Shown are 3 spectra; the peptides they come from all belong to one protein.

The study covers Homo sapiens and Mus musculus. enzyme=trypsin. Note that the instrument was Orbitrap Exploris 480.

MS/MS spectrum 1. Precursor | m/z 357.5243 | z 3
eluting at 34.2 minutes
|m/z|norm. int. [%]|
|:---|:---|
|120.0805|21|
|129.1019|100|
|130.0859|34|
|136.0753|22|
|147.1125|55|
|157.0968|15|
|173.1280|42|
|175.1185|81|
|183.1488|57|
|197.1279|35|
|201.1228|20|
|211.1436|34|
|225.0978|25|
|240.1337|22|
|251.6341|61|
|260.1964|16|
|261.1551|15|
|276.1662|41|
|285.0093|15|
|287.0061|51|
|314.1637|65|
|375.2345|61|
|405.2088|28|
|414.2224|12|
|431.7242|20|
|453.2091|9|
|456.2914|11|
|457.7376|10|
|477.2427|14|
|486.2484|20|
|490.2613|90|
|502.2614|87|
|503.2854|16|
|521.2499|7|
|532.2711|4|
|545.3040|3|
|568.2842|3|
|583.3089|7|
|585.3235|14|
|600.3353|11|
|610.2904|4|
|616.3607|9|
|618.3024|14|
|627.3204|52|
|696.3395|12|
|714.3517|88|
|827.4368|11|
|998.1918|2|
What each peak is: 175.1185 -> y1; 375.2345 -> y3; 490.2613 -> y4; 627.3204 -> y5; 314.1637 -> y5^2; 714.3517 -> y6; 827.4368 -> y7; 414.2224 -> y7^2; 457.7376 -> y8^2; 486.2484 -> y9^2; 157.0968 -> b2; 405.2088 -> b8^2; 610.2904 -> y5-NH3; 477.2427 -> y9-H2O^2; 129.1019 -> a2; 173.1280 -> int SL-CO; 201.1228 -> int SL; 225.0978 -> int SH; 453.2091 -> int LSHD
Call: VGSLSHDISR 0.99

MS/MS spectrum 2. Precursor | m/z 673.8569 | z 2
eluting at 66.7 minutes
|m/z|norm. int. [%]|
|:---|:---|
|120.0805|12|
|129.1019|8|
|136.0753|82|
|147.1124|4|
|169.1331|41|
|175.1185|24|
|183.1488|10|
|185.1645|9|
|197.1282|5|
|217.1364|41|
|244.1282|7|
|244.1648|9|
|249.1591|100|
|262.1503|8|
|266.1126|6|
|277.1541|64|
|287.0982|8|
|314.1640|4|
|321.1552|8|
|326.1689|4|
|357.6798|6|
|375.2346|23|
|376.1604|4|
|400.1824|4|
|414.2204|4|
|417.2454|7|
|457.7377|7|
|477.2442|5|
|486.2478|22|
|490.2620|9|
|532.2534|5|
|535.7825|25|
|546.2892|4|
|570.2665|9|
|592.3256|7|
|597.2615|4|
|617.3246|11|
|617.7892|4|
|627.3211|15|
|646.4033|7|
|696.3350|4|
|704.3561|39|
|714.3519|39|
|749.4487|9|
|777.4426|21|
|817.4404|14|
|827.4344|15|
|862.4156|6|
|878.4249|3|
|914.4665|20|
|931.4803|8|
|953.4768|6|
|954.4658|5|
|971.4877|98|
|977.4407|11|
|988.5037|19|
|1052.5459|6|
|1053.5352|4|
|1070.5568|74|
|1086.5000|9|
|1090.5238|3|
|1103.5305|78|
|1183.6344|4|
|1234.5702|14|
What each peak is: 175.1185 -> y1; 262.1503 -> y2; 375.2346 -> y3; 490.2620 -> y4; 627.3211 -> y5; 714.3519 -> y6; 357.6798 -> y6^2; 827.4344 -> y7; 414.2204 -> y7^2; 914.4665 -> y8; 457.7377 -> y8^2; 971.4877 -> y9; 486.2478 -> y9^2; 1070.5568 -> y10; 535.7825 -> y10^2; 1183.6344 -> y11; 592.3256 -> y11^2; 277.1541 -> b2; 696.3350 -> y6-H2O; 953.4768 -> y9-H2O; 477.2442 -> y9-H2O^2; 1052.5459 -> y10-H2O; 1053.5352 -> y10-NH3; 954.4658 -> b9-H2O; 249.1591 -> a2; 244.1282 -> int VGS; 136.0753 -> immonium Y
Call: YLVGSLSHDISR 0.99

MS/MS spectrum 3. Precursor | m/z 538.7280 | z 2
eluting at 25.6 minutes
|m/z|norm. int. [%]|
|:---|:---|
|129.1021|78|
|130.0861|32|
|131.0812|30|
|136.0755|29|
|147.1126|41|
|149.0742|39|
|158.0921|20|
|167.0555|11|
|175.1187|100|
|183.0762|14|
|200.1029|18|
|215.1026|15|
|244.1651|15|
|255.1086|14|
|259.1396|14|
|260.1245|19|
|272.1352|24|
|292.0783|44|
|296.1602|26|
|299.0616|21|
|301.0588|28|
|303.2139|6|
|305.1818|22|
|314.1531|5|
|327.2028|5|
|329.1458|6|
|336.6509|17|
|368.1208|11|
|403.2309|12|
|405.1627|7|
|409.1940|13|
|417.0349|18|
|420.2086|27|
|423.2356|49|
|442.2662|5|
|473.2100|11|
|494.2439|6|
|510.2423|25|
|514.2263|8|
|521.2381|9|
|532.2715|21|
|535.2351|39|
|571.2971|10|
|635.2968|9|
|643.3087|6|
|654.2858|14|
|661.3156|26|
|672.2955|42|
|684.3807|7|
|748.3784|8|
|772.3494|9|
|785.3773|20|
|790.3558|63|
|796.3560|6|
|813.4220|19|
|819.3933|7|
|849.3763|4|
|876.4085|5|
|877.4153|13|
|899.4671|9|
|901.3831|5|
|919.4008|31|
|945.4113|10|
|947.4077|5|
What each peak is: 147.1126 -> y1; 305.1818 -> y3; 420.2086 -> y4; 535.2351 -> y5; 672.2955 -> y6; 336.6509 -> y6^2; 785.3773 -> y7; 945.4113 -> y8; 473.2100 -> y8^2; 292.0783 -> b2; 405.1627 -> b3; 129.1021 -> y1-H2O; 130.0861 -> y1-NH3; 654.2858 -> y6-H2O; 368.1208 -> int HN[Deamidated]D
Call: MC[Carbamidomethyl]IHN[Deamidated]DGTK 0.99

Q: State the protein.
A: Volume-regulated anion channel subunit LRRC8C (LRRC8C, Q8TDW0, Homo sapiens).

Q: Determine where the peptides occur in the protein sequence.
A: YLVGSLSHDISR (520-531), VGSLSHDISR (522-531), MCIHNDGTK (570-578).

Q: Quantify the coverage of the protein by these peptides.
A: covered=21; length=803 residues; coverage=3%